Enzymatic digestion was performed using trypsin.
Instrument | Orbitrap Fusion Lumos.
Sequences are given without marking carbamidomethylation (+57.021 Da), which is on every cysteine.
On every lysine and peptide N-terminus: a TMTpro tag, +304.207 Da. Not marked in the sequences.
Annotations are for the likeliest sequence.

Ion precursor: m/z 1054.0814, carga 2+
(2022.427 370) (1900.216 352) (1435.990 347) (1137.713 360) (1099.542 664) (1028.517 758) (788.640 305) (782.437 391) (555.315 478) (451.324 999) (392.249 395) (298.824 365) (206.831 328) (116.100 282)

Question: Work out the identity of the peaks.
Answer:
y1 451.324
b1 392.249
b2 555.315
b4 782.437
b6 1028.517
b7 1099.542

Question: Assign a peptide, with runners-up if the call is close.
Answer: SYLNMDAIMEAIK
Certainty: secure

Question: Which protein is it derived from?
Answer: Propionyl-CoA carboxylase alpha chain, mitochondrial (Pcca, Q91ZA3), residues 116 to 128.

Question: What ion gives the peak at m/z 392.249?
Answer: m/z 392.249 represents b1, namely the first residue (S), charge 1+.

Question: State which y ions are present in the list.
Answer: y1.

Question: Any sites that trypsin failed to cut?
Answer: None.